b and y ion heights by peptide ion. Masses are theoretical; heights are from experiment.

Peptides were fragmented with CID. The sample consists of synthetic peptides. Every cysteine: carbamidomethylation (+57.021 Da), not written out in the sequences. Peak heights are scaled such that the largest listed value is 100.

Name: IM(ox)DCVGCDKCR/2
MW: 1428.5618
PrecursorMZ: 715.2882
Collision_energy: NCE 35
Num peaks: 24
261.127 6 b(2)
335.150 22 y(2)
376.154 18 b(3)
398.165 4 y(6)^2
447.700 3 y(7)^2
463.245 64 y(3)
527.715 83 y(8)^2
536.184 7 b(4)
548.217 2 b(9)^2
578.271 25 y(4)
585.228 39 y(9)^2
628.232 44 b(10)^2
635.253 21 b(5)
658.746 53 y(10)^2
692.274 42 b(6)
738.302 17 y(5)
795.324 100 y(6)
852.305 4 b(7)
894.392 24 y(7)
967.332 33 b(8)
1054.423 44 y(8)
1095.427 5 b(9)
1169.450 52 y(9)
1255.457 10 b(10)

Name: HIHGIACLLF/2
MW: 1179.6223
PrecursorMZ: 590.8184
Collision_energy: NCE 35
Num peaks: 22
166.086 1 y(1)
251.150 1 b(2)
279.170 4 y(2)
315.180 1 b(6)^2
388.209 1 b(3)
392.254 1 y(3)
395.195 6 b(7)^2
445.231 1 b(4)
451.737 57 b(8)^2
465.747 1 y(8)^2
508.279 100 b(9)^2
552.285 2 y(4)
558.315 5 b(5)
623.322 1 y(5)
629.352 3 b(6)
736.406 1 y(6)
789.382 4 b(7)
793.428 1 y(7)
902.466 15 b(8)
930.487 1 y(8)
1015.551 3 b(9)
1043.571 1 y(9)

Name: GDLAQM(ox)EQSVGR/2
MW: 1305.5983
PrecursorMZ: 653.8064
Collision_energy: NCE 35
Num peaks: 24
232.140 57 y(2)
286.140 19 b(3)
331.209 23 y(3)
338.175 1 y(6)^2
357.177 23 b(4)
411.692 1 y(7)^2
418.241 89 y(4)
475.722 35 y(8)^2
485.235 19 b(5)
511.240 58 y(9)^2
546.299 38 y(5)
567.782 77 y(10)^2
625.296 2 y(11)^2
632.271 22 b(6)
675.342 53 y(6)
761.313 18 b(7)
822.377 100 y(7)
889.372 49 b(8)
950.436 86 y(8)
976.404 20 b(9)
1021.473 28 y(9)
1075.472 66 b(10)
1132.494 10 b(11)
1134.557 1 y(10)

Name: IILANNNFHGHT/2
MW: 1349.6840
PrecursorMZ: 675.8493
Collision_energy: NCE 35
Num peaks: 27
227.175 11 b(2)
257.124 2 y(2)
314.146 6 y(3)
340.259 8 b(3)
411.297 5 b(4)
413.683 1 y(7)^2
451.205 8 y(4)
470.705 5 y(8)^2
506.223 14 y(9)^2
519.280 1 b(9)^2
525.340 2 b(5)
562.765 100 y(10)^2
598.273 6 y(5)
616.320 41 b(11)^2
619.307 12 y(11)^2
639.382 3 b(6)
712.316 6 y(6)
753.425 2 b(7)
826.359 12 y(7)
900.494 3 b(8)
940.402 32 y(8)
1011.439 35 y(9)
1037.553 13 b(9)
1094.574 2 b(10)
1124.523 32 y(10)
1231.633 1 b(11)
1237.607 1 y(11)

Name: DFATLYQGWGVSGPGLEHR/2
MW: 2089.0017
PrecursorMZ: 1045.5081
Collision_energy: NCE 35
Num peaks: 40
312.178 5 y(2)
334.140 1 b(3)
435.187 4 b(4)
441.220 7 y(3)
476.254 7 y(9)^2
504.765 4 y(10)^2
548.271 9 b(5)
554.305 9 y(4)
611.326 5 y(5)
690.344 3 y(13)^2
708.379 35 y(6)
711.335 17 b(6)
765.400 54 y(7)
771.876 22 y(14)^2
828.418 34 y(15)^2
839.393 14 b(7)
852.432 97 y(8)
878.942 12 y(16)^2
896.415 13 b(8)
914.460 32 y(17)^2
951.501 31 y(9)
958.452 14 b(18)^2
987.995 35 y(18)^2
1008.522 100 y(10)
1082.494 18 b(9)
1139.516 14 b(10)
1194.601 34 y(11)
1238.584 11 b(11)
1251.623 95 y(12)
1325.616 11 b(12)
1379.682 44 y(13)
1479.690 4 b(14)
1536.712 1 b(15)
1542.745 42 y(14)
1649.796 2 b(16)
1655.829 4 y(15)
1756.877 2 y(16)
1778.838 6 b(17)
1827.914 1 y(17)
1915.897 9 b(18)

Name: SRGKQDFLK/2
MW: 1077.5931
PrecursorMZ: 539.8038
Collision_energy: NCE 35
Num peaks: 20
215.132 1 b(4)^2
244.140 8 b(2)
260.197 13 y(2)
279.161 2 b(5)^2
301.162 2 b(3)
336.675 8 b(6)^2
407.265 61 y(3)
410.209 14 b(7)^2
418.237 1 y(7)^2
429.257 11 b(4)
466.751 42 b(8)^2
496.288 5 y(8)^2
522.292 41 y(4)
557.315 10 b(5)
650.351 3 y(5)
672.342 100 b(6)
778.446 2 y(6)
819.411 24 b(7)
835.467 12 y(7)
932.495 66 b(8)

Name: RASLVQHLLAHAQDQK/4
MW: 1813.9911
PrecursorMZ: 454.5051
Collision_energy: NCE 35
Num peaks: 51
138.089 1 y(2)^2
147.113 1 y(1)
158.092 1 b(3)^2
214.634 1 b(4)^2
228.146 1 b(2)
242.789 1 y(6)^3
264.169 1 b(5)^2
266.468 1 y(7)^3
275.171 8 y(2)
295.151 1 y(5)^2
302.515 1 b(8)^3
304.163 1 y(8)^3
315.178 1 b(3)
328.198 1 b(6)^2
340.210 1 b(9)^3
363.680 1 y(6)^2
363.889 1 b(10)^3
387.544 2 y(10)^3
390.198 1 y(3)
396.727 5 b(7)^2
399.199 1 y(7)^2
409.575 6 b(11)^3
428.262 3 b(4)
430.230 1 y(11)^3
433.254 2 b(12)^3
475.941 3 b(13)^3
500.948 1 y(13)^3
509.811 2 b(9)^2
512.283 4 y(9)^2
514.283 100 b(14)^3
518.257 1 y(4)
527.330 3 b(5)
545.330 4 b(10)^2
553.637 1 y(15)^3
580.812 11 y(10)^2
589.294 4 y(5)
613.859 2 b(11)^2
644.841 1 y(11)^2
649.378 1 b(12)^2
655.389 3 b(6)
713.407 1 b(13)^2
726.353 1 y(6)
770.921 1 b(14)^2
792.448 1 b(7)
794.434 1 y(14)^2
797.390 1 y(7)
829.952 1 y(15)^2
910.474 1 y(8)
1018.616 1 b(9)
1023.558 1 y(9)
1089.653 1 b(10)

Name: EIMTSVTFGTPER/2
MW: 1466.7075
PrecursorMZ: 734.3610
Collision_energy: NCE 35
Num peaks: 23
243.134 4 b(2)
304.162 1 y(2)
374.174 5 b(3)
401.214 88 y(3)
475.222 6 b(4)
497.254 1 y(9)^2
502.262 55 y(4)
547.777 3 y(10)^2
559.283 74 y(5)
562.254 4 b(5)
613.298 25 y(11)^2
661.323 20 b(6)
706.352 51 y(6)
762.370 10 b(7)
807.400 100 y(7)
906.468 31 y(8)
909.439 9 b(8)
966.460 25 b(9)
993.500 29 y(9)
1067.508 30 b(10)
1094.548 24 y(10)
1225.588 17 y(11)
1293.603 2 b(12)

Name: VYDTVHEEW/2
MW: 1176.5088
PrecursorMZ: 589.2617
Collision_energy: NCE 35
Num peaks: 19
205.097 37 y(1)
263.139 23 b(2)
334.140 1 y(2)
350.158 1 y(5)^2
358.174 1 b(6)^2
378.166 14 b(3)
458.196 4 y(7)^2
463.182 2 y(3)
479.214 18 b(4)
539.727 8 y(8)^2
578.282 5 b(5)
600.241 13 y(4)
699.310 8 y(5)
715.341 7 b(6)
800.357 20 y(6)
844.384 8 b(7)
915.384 100 y(7)
973.426 75 b(8)
1078.448 8 y(8)

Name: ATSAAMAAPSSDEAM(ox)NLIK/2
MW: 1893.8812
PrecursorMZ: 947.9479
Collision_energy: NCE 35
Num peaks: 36
331.161 1 b(4)
373.281 1 y(3)
402.198 1 b(5)
487.324 2 y(4)
533.239 3 b(6)
562.269 1 y(10)^2
604.276 8 b(7)
610.795 1 y(11)^2
634.359 1 y(5)
675.313 16 b(8)
705.396 2 y(6)
747.352 1 y(14)^2
772.366 1 b(9)
782.871 1 y(15)^2
818.389 3 y(16)^2
834.439 2 y(7)
859.398 1 b(10)
861.906 2 y(17)^2
912.429 1 y(18)^2
949.466 1 y(8)
1036.498 2 y(9)
1061.457 1 b(12)
1123.530 2 y(10)
1190.499 1 b(13)
1220.583 100 y(11)
1261.536 1 b(14)
1291.620 26 y(12)
1362.657 12 y(13)
1408.572 1 b(15)
1493.697 4 y(14)
1522.615 1 b(16)
1564.734 1 y(15)
1635.699 2 b(17)
1635.772 2 y(16)
1722.804 1 y(17)
1748.783 2 b(18)

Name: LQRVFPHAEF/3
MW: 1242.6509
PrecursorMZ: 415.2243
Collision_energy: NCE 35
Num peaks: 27
166.086 14 y(1)
199.629 1 b(3)^2
242.150 1 b(2)
249.163 2 b(4)^2
252.116 1 y(4)^2
295.129 1 y(2)
300.642 1 y(5)^2
322.698 7 b(5)^2
366.166 2 y(3)
371.224 1 b(6)^2
374.177 1 y(6)^2
398.251 3 b(3)
439.753 8 b(7)^2
475.272 8 b(8)^2
497.319 2 b(4)
501.761 10 y(8)^2
503.225 2 y(4)
539.793 100 b(9)^2
565.791 14 y(9)^2
600.278 14 y(5)
644.388 2 b(5)
741.441 1 b(6)
747.346 1 y(6)
846.414 1 y(7)
878.500 1 b(7)
949.537 1 b(8)
1002.516 1 y(8)

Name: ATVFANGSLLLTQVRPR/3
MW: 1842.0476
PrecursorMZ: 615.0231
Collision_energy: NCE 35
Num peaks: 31
173.092 1 b(2)
175.119 1 y(1)
214.640 1 y(3)^2
264.174 1 y(4)^2
272.160 3 b(3)
272.172 3 y(2)
328.204 1 y(5)^2
378.727 1 y(6)^2
419.229 5 b(4)
428.273 1 y(3)
435.269 1 y(7)^2
490.266 3 b(5)
527.341 1 y(4)
591.870 9 y(10)^2
604.309 2 b(6)
620.380 3 y(11)^2
655.400 1 y(5)
661.330 1 b(7)
677.402 22 y(12)^2
712.920 46 y(13)^2
748.362 1 b(8)
756.448 1 y(6)
786.449 100 b(15)^2
786.454 100 y(14)^2
834.975 1 b(16)^2
861.446 1 b(9)
869.532 1 y(7)
974.531 1 b(10)
982.616 1 y(8)
1188.662 1 b(12)
1316.721 1 b(13)

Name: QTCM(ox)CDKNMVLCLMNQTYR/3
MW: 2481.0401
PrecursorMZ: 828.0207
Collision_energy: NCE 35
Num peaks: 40
284.148 1 y(4)^2
338.182 7 y(2)
341.169 4 y(5)^2
390.144 3 b(3)
406.690 2 y(6)^2
439.230 12 y(3)
463.232 2 y(7)^2
537.180 5 b(4)
543.247 11 y(8)^2
567.289 14 y(4)
593.211 17 b(9)^2
642.746 9 b(10)^2
649.323 14 y(10)^2
681.331 55 y(5)
697.210 17 b(5)
699.288 27 b(11)^2
779.303 28 b(12)^2
812.237 100 b(6)
812.372 100 y(6)
835.845 6 b(13)^2
835.912 6 y(13)^2
893.426 12 y(14)^2
925.456 33 y(7)
958.387 20 b(15)^2
973.441 15 y(15)^2
1022.416 11 b(16)^2
1046.959 10 y(16)^2
1072.940 16 b(17)^2
1085.487 33 y(8)
1126.974 12 y(17)^2
1154.472 23 b(18)^2
1177.498 13 y(18)^2
1185.416 6 b(9)
1198.571 34 y(9)
1297.639 4 y(10)
1397.568 5 b(11)
1428.680 2 y(11)
1670.683 1 b(13)
1670.818 1 y(13)
1801.723 2 b(14)

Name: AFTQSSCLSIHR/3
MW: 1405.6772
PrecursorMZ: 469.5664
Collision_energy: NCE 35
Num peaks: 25
156.593 1 y(2)^2
175.119 2 y(1)
213.135 2 y(3)^2
219.113 11 b(2)
256.651 2 y(4)^2
312.178 4 y(2)
313.193 3 y(5)^2
320.160 3 b(3)
393.208 2 y(6)^2
425.262 7 y(3)
436.724 6 y(7)^2
448.219 7 b(4)
480.240 7 y(8)^2
512.294 8 y(4)
535.251 4 b(5)
544.269 9 y(9)^2
594.793 100 y(10)^2
616.790 2 b(11)^2
622.283 1 b(6)
625.378 3 y(5)
668.327 3 y(11)^2
782.314 1 b(7)
785.409 1 y(6)
959.473 1 y(8)
1095.514 1 b(10)